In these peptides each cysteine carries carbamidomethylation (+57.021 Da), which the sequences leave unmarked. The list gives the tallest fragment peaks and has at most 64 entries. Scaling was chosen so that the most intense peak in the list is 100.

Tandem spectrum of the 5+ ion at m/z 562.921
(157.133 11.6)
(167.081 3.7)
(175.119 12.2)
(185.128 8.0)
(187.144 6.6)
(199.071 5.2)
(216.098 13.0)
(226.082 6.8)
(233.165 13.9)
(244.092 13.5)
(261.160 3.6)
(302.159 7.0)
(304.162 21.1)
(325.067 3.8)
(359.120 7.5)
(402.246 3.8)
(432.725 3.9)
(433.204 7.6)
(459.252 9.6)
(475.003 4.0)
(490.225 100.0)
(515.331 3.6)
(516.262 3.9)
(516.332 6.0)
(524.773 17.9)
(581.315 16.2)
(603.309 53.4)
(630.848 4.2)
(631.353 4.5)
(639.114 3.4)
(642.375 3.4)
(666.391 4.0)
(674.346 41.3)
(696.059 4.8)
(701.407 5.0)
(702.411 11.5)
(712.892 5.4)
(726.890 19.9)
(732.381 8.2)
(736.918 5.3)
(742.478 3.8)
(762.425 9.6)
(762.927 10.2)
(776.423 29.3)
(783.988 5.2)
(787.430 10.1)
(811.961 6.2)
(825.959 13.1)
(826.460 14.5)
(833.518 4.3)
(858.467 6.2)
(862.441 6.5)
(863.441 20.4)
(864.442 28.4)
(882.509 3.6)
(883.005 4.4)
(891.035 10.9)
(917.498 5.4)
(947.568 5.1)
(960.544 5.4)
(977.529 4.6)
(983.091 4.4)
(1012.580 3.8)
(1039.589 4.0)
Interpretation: NEDVQLRLNSIKKLSTIALALGEER
Assignment confidence: 90%
Competing matches: none in contention
Formula: C121H212N36O40
Share of listed intensity explained: 46%
Backbone bonds with an ion: 10 of 24
Precursor neutral mass: 2809.569 Da
Order not shown by the fragments: N1-E2, V4-I17
Peak annotations: y4 (490.225) | y5 (603.309) | y6 (674.346) | y2 (304.162) | b2 (244.092) | a2 (216.098) | y1 (175.119) | IA-28 internal (157.133) | y7 (787.430) | IA internal (185.128) | y3 (433.204) | b3 (359.120) | y5^2 (302.159) | b2-18 (226.082) | y8 (858.467) | b18^2 (1012.580)

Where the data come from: The sample is from Drosophila melanogaster. Sample conditions: material: ovary; genotype: transgenic Zucchini-TurboID; treatment: bait: Zucchini-TurboID; extract: streptavidin-enriched biotinylated peptides. The peptides come from proteins digested with trypsin. Instrument and fragmentation method: Orbitrap Eclipse, HCD.